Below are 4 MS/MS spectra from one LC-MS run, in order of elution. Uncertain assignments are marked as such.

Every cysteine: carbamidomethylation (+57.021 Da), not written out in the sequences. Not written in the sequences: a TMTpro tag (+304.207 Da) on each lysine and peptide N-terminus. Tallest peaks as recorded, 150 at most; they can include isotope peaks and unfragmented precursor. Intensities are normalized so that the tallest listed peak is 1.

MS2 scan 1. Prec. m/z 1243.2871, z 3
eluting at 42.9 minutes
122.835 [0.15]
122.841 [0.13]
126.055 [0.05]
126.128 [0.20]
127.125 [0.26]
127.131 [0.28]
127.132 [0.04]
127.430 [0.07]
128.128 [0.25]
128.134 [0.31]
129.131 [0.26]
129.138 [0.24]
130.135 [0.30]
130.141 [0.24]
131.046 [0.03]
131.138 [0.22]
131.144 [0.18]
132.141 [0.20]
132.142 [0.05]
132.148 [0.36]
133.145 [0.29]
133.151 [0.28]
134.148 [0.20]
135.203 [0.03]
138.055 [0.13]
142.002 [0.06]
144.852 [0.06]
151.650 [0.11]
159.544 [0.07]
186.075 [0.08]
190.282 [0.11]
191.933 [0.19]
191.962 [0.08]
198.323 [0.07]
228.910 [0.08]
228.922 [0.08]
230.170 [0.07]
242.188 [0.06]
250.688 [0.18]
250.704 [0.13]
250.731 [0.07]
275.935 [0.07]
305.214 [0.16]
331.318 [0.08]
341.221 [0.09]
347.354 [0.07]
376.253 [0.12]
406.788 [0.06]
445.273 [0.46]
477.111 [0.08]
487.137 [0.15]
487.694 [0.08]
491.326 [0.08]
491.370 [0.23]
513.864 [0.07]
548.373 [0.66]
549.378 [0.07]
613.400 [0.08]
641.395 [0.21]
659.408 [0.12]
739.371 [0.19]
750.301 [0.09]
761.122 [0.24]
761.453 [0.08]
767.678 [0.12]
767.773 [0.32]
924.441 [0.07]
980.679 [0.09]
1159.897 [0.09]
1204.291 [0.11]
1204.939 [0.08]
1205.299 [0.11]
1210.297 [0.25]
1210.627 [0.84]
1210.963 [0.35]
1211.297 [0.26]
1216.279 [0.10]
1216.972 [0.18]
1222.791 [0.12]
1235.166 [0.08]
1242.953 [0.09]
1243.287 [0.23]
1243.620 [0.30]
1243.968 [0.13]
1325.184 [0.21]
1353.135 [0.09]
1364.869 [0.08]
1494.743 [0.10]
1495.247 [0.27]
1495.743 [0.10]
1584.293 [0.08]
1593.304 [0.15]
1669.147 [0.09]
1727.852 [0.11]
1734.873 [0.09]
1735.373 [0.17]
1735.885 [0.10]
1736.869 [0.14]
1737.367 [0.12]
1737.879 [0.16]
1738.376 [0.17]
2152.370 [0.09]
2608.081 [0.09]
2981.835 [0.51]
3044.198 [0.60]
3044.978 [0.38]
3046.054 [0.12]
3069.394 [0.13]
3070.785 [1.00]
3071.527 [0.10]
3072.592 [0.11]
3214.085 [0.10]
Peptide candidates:
  AS[Phospho]PVPEDHAEAAGAEQGGESTEGNAKPK at M+1: 0.30
  AS[Phospho]PVPEDHAEAAGAEQ[Deamidated]GGESTEGNAKPK: 0.25
A deamidated peptide is hard to tell from a heavier isotope of the unmodified one.
Peak annotations (top candidate): tag reporter 126.13, tag reporter 127.13, tag reporter 127.13, tag reporter 127.13, tag reporter 128.13, tag reporter 128.13, tag reporter 129.13, tag reporter 129.14, tag reporter 130.14, tag reporter 130.14, tag reporter 131.14, tag reporter 131.14, tag reporter 132.14, tag reporter 132.14, tag reporter 132.15, tag reporter 133.15, tag reporter 133.15, tag reporter 134.15, intact tag 305.21, b1 376.25, b2-H3PO4 445.27, y2 548.37, y2 13C 549.38, b4-H3PO4 641.40, b4 739.37, y3 980.68, precursor-H3PO4^3 1210.30, precursor-H3PO4^3 13C 1210.63, precursor-H3PO4^3 13C2 1210.96, precursor-H3PO4^3 13C3 1211.30, y6 1222.79, precursor^3 1242.95, precursor^3 13C 1243.29, precursor^3 13C2 1243.62, y24^2 1494.74, y24^2 13C 1495.25, y24^2 13C2 1495.74, y26-NH3^2 1584.29

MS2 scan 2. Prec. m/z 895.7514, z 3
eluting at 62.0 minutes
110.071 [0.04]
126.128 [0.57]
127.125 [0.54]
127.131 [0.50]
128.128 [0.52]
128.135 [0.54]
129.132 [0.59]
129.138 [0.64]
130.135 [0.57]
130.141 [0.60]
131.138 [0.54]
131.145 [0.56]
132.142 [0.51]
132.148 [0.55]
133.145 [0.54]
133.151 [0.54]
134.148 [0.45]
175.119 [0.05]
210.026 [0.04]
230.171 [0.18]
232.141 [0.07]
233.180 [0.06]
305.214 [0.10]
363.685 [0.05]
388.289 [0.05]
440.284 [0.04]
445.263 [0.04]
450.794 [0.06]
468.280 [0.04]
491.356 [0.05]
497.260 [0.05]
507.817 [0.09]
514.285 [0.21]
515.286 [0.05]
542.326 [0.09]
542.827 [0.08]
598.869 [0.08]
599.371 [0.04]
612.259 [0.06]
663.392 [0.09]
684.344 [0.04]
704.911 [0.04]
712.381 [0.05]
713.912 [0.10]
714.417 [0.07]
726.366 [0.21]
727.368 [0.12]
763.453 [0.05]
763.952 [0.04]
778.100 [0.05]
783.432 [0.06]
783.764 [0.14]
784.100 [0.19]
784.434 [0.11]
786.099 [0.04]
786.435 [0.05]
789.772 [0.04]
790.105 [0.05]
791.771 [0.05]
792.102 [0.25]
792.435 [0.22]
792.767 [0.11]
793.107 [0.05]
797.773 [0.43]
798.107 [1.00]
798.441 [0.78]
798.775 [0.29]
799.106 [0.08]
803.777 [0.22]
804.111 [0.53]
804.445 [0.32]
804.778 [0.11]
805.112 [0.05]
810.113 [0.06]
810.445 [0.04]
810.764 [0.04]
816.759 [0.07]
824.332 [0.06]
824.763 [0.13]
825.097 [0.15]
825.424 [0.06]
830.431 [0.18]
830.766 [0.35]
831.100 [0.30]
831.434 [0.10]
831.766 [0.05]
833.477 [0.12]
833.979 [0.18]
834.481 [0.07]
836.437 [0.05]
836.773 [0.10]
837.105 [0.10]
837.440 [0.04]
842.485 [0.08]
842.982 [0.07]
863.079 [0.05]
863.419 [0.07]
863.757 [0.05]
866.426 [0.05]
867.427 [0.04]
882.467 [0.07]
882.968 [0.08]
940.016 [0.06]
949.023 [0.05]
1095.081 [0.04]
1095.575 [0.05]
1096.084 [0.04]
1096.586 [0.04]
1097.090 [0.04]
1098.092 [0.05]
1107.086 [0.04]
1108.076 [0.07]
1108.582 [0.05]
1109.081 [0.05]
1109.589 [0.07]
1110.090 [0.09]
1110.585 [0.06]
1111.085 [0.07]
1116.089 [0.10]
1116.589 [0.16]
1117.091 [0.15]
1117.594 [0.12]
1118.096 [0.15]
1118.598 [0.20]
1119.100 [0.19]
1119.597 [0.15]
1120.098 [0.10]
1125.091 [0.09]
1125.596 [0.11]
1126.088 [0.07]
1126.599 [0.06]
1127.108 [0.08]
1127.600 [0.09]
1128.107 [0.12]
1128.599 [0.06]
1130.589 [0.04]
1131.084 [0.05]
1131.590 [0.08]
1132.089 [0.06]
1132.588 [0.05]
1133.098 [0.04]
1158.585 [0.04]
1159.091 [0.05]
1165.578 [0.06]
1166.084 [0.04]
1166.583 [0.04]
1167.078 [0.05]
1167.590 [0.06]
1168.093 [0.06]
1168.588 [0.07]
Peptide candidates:
  YKNS[Phospho]LETVGT[Phospho]PDS[Phospho]GRGR: 0.90
  YKNS[Phospho]LET[Phospho]VGTPDS[Phospho]GRGR: 0.05
Positional isomers that this scan does not fully resolve.
Calculated monoisotopic mass: 2684.2259 Da
Explained intensity: 48%
Residues whose order the peaks leave open: S4-E6, T7-T10, P11-D12, G14-R15
Peak annotations (top candidate): tag reporter 126.13, tag reporter 127.13, tag reporter 127.13, tag reporter 128.13, tag reporter 128.14, tag reporter 129.13, tag reporter 129.14, tag reporter 130.14, tag reporter 130.14, tag reporter 131.14, tag reporter 131.15, tag reporter 132.14, tag reporter 132.15, tag reporter 133.15, tag reporter 133.15, tag reporter 134.15, y1 175.12, y2 232.14, intact tag 305.21, y7-H3PO4^2 363.69, a1 440.28, y4 445.26, b2^2 450.79, b1 468.28, b3^2 507.82, y5-H3PO4 514.29, y5-H3PO4 13C 515.29, b4-H3PO4^2 542.33, b4-H3PO4^2 13C 542.83, b5-H3PO4^2 598.87, b5-H3PO4^2 13C 599.37, y5 612.26, b6-H3PO4^2 663.39, b6^2 712.38, b7-H3PO4^2 713.91, b7-H3PO4^2 13C 714.42, y7-H3PO4 726.37, y7-H3PO4 13C 727.37, b8-H3PO4^2 763.45, b8-H3PO4^2 13C 763.95, y7 824.33, precursor-H3PO4^3 863.08, precursor-H3PO4^3 13C 863.42, precursor-H3PO4^3 13C2 863.76, b10-H3PO4^2 882.47, b10-H3PO4^2 13C 882.97

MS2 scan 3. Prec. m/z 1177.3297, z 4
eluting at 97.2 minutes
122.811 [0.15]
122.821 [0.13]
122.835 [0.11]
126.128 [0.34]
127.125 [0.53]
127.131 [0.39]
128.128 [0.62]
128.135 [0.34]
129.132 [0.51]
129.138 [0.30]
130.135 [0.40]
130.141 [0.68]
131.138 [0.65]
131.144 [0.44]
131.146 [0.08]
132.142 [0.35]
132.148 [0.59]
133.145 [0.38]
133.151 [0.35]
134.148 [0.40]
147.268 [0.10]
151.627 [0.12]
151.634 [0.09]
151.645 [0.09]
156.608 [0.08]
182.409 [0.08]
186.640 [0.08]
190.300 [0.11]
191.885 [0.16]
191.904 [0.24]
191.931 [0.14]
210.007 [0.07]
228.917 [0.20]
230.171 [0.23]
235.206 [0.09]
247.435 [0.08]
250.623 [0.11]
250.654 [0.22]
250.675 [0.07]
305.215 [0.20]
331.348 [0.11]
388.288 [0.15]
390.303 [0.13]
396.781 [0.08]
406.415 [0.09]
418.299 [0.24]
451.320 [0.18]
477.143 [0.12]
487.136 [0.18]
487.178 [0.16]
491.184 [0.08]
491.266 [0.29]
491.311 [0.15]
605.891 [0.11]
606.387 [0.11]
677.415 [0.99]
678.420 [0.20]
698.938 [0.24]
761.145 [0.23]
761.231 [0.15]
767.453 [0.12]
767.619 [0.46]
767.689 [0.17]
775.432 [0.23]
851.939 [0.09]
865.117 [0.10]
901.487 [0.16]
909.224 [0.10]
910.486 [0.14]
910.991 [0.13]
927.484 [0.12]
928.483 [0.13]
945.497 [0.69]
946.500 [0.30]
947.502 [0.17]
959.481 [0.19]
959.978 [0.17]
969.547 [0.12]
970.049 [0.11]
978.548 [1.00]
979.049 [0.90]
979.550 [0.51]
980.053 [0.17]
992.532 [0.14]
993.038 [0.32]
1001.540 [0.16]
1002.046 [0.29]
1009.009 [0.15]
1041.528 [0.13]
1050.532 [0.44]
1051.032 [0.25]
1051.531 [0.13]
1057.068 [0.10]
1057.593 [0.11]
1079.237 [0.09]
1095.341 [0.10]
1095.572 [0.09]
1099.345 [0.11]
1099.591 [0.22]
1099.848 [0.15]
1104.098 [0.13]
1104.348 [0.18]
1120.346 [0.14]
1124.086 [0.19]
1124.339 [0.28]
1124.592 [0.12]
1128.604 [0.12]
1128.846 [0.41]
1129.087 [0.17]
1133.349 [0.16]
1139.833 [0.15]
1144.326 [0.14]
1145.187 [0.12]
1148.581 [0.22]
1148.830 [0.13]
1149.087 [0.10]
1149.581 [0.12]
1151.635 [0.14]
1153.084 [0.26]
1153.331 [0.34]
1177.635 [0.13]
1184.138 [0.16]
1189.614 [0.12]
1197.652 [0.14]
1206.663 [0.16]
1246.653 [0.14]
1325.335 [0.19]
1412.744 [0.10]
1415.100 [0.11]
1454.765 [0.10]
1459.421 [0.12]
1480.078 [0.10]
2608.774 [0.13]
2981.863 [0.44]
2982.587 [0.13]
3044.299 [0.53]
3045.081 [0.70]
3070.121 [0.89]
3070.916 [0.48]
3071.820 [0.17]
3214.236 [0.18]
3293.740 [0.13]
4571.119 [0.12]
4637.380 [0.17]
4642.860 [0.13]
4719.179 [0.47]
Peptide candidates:
  LNENSTPEKT[Phospho]DVT[Phospho]PSTTS[Phospho]PPSYDSVTKPEK: 0.30
  LNENST[Phospho]PEKTDVT[Phospho]PS[Phospho]TTSPPSYDSVTKPEK: 0.25
  LNENS[Phospho]TPEKTDVT[Phospho]PS[Phospho]TTSPPSYDSVTKPEK: 0.15
  LNENSTPEKT[Phospho]DVT[Phospho]PS[Phospho]TTSPPSYDSVTKPEK: 0.05
Positional isomers that this scan does not fully resolve.
Peak annotations (top candidate): tag reporter 126.13, tag reporter 127.13, tag reporter 127.13, tag reporter 128.13, tag reporter 128.14, tag reporter 129.13, tag reporter 129.14, tag reporter 130.14, tag reporter 130.14, tag reporter 131.14, tag reporter 131.14, tag reporter 131.15, tag reporter 132.14, tag reporter 132.15, tag reporter 133.15, tag reporter 133.15, tag reporter 134.15, intact tag 305.22, a1 390.30, b1 418.30, y1 451.32, y5^2 605.89, y5^2 13C 606.39, y3 677.42, y3 13C 678.42, y7^2 698.94, b4 775.43, b11-H3PO4^2 910.49, b11-H3PO4^2 13C 910.99, b6-H2O 945.50, b6-H2O 13C 946.50, b6-H2O 13C2 947.50, b11^2 959.48, b11^2 13C 959.98, y12-H2O^2 969.55, y12-H2O^2 13C 970.05, y12^2 978.55, y12^2 13C 979.05, y12^2 13C2 979.55, y12^2 13C3 980.05, b12^2 1009.01, b13-H3PO4^2 1050.53, b13-H3PO4^2 13C 1051.03, b13-H3PO4^2 13C2 1051.53, b8 1189.61

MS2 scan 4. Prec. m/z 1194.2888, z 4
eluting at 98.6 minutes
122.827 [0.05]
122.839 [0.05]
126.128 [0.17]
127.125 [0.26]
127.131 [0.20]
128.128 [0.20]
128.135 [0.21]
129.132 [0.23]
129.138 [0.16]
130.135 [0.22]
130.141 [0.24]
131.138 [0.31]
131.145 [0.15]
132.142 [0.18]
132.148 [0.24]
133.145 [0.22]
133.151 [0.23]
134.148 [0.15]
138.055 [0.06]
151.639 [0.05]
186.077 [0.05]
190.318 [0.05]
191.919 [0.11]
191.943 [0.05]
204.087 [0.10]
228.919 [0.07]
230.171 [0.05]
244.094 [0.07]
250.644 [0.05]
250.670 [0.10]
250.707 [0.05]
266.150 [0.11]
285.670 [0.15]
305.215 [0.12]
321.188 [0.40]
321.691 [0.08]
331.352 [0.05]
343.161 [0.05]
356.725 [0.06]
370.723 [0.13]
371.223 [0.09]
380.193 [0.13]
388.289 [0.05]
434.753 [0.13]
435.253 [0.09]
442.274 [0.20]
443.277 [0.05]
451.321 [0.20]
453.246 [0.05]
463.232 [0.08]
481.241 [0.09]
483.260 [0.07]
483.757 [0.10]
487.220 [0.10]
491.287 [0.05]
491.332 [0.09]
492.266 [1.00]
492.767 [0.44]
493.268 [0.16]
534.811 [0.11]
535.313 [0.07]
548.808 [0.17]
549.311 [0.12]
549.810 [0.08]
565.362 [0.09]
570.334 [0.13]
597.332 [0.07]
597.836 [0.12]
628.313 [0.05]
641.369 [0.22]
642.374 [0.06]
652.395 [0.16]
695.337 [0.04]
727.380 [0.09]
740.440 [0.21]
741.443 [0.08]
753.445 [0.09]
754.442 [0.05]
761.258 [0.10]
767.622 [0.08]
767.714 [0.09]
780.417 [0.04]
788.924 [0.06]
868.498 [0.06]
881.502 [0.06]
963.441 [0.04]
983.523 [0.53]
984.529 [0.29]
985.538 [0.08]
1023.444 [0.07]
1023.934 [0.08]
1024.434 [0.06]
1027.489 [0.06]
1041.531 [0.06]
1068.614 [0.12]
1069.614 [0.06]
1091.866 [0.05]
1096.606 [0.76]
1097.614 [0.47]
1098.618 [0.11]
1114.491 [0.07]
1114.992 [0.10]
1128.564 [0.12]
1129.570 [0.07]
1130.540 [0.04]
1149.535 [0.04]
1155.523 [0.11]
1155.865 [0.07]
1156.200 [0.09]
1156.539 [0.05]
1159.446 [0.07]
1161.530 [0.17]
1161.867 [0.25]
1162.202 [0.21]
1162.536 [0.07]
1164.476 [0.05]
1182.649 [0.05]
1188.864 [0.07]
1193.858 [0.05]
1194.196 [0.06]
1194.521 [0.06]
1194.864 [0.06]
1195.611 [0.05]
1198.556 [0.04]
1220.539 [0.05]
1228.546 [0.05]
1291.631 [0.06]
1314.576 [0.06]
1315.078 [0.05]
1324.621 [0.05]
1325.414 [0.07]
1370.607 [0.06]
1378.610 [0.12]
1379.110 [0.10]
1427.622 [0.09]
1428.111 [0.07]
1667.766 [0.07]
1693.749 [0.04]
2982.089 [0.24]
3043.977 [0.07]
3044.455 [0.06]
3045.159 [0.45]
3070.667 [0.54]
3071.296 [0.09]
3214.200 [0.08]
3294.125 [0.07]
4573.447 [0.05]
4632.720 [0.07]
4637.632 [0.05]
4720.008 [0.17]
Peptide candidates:
  HQAVQDLPPANTFVGAGDNIS[Phospho]IGSDHCS[Phospho]EYSCQTSNK at M+1: 0.40
  HQAVQDLPPANTFVGAGDNIS[Phospho]IGS[Phospho]DHCSEYSCQTSNK at M+1: 0.35
  HQAVQDLPPANTFVGAGDNISIGS[Phospho]DHCS[Phospho]EYSCQTSNK at M+1: 0.10
  HQAVQDLPPANTFVGAGDN[Deamidated]IS[Phospho]IGS[Phospho]DHCSEYSCQTSNK: 0.05
Peak annotations (top candidate): tag reporter 126.13, tag reporter 127.13, tag reporter 127.13, tag reporter 128.13, tag reporter 128.14, tag reporter 129.13, tag reporter 129.14, tag reporter 130.14, tag reporter 130.14, tag reporter 131.14, tag reporter 131.15, tag reporter 132.14, tag reporter 132.15, tag reporter 133.15, tag reporter 133.15, tag reporter 134.15, internal-QD 244.09, internal-PPA 266.15, b2^2 285.67, intact tag 305.22, b3^2 321.19, b3^2 13C 321.69, internal-VQD 343.16, b4^2 370.72, b4^2 13C 371.22, internal-PPAN 380.19, b5^2 434.75, b5^2 13C 435.25, b1 442.27, b1 13C 443.28, y1 451.32, internal-PPANT 481.24, b6-H2O^2 483.26, b6-NH3^2 483.76, b6^2 492.27, b6^2 13C 492.77, b6^2 13C2 493.27, b7^2 548.81, b7^2 13C 549.31, b7^2 13C2 549.81, y2 565.36, b2 570.33, b8^2 597.33, b8^2 13C 597.84, internal-PPANTF 628.31, b3 641.37, b3 13C 642.37, y3 652.40, b4 740.44, b4 13C 741.44, y4 753.45, y4 13C 754.44, b12-NH3^2 780.42, b12^2 788.92, b5 868.50, y5 881.50, b6 983.52, b6 13C 984.53, b6 13C2 985.54, y15-H3PO4^2 1023.44, y6 1041.53, a7 1068.61, a7 13C 1069.61, b7 1096.61, b7 13C 1097.61, b7 13C2 1098.62, y7 1128.56, y7 13C 1129.57, y8 1291.63

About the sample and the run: Species: Mus musculus. The study characterises knock-in mice carrying a human autism-linked Dyrk1a frameshift mutation (I48K) and tests whether early chronic lithium treatment rescues their phenotypes. Whole-brain phospho-proteomes were compared between wild-type and mutant mice, vehicle- or lithium-treated, at postnatal day 21. Only two fraction runs are deposited, so each run likely holds several conditions. Sample conditions: material: whole brain; time: postnatal day 21; extract: phosphopeptide immunoaffinity enrichment. The proteins were cleaved with trypsin. Instrument = Orbitrap Fusion; fragmentation = HCD.